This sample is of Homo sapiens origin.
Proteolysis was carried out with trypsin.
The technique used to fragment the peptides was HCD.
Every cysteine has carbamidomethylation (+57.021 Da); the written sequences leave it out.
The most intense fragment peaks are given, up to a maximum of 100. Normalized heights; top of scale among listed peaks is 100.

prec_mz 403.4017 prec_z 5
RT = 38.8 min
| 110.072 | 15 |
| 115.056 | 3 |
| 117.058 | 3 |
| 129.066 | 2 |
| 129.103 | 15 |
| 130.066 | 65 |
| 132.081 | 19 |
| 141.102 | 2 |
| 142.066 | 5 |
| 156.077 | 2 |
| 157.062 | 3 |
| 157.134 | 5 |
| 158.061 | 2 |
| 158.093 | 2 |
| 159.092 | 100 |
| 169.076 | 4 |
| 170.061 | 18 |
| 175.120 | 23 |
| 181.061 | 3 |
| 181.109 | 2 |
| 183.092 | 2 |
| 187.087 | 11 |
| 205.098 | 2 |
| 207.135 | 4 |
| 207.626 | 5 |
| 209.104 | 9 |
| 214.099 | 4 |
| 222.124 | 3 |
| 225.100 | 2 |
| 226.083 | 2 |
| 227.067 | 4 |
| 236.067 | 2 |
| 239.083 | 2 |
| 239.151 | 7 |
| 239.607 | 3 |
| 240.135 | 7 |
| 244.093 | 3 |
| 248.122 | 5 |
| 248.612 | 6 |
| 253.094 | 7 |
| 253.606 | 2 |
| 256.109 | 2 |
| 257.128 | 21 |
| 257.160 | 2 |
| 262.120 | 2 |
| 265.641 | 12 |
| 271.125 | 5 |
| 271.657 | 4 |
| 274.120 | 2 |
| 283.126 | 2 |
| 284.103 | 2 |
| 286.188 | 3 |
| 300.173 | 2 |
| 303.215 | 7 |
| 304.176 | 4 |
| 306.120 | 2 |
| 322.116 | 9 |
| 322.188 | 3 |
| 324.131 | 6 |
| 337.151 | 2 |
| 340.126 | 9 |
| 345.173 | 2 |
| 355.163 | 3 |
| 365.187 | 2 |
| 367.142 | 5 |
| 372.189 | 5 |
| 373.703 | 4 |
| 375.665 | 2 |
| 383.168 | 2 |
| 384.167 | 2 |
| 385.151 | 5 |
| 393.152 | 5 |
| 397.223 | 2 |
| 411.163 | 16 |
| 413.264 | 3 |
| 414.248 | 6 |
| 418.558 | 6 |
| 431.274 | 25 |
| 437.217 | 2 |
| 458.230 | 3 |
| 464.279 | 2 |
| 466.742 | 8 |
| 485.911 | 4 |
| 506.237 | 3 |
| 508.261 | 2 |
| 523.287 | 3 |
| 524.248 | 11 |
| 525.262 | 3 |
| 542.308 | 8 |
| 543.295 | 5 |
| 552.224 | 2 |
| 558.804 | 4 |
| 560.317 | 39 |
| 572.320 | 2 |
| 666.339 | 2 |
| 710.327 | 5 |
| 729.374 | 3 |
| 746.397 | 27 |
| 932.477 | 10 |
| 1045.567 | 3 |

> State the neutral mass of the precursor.
Take the m/z, subtract 1.00728, multiply what remains by 5, and you get 2011.972 Da.

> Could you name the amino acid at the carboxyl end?
Arginine [R].

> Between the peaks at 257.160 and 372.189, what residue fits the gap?
The spacing of 115.029 matches aspartate (D), whose residue mass is 115.027.

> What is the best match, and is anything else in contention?
KQDWSDHAIWWEQKR
Assignment confidence: 99%
Could also be: none close

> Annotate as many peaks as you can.
175.120 y1 | 303.215 y2 | 431.274 y3 | 560.317 y4 | 746.397 y5 | 373.703 y5^2 | 932.477 y6 | 466.742 y6^2 | 1045.567 y7 | 523.287 y7^2 | 558.804 y8^2 | 418.558 y9^3 | 485.911 y11^3 | 257.160 b2 | 372.189 b3 | 158.093 y1-NH3 | 286.188 y2-NH3 | 413.264 y3-H2O | 414.248 y3-NH3 | 207.626 y3-NH3^2 | 542.308 y4-H2O | 543.295 y4-NH3 | 271.657 y4-H2O^2 | 729.374 y5-NH3 | 365.187 y5-NH3^2 | 458.230 y6-NH3^2 | 239.151 b2-H2O | 240.135 b2-NH3 | 355.163 b3-NH3 | 271.125 b4-NH3^2 | 181.109 internal-HA-CO | 209.104 internal-HA | 225.100 internal-DH-CO | 244.093 internal-QD | 253.094 internal-DH | 256.109 internal-WS-H2O | 274.120 internal-WS | 300.173 internal-IW | 322.116 internal-SDH-H2O | 322.188 internal-HAI | 324.131 internal-DHA | 340.126 internal-SDH | 411.163 internal-SDHA | 437.217 internal-DHAI | 110.072 H immonium | 159.092 W immonium

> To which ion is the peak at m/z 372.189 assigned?
m/z 372.189 is assigned as b3, that is, the first 3 residues (KQD), charge 1+.

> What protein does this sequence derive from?
Fermitin family homolog 3 (FERMT3, Q86UX7), residues 56 to 70.

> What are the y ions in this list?
y1, y2, y3, y4, y5, y6, y7, y8, y9 and y11.

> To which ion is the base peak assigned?
Assignment for m/z 159.092: W immonium, i.e. the immonium ion of tryptophan.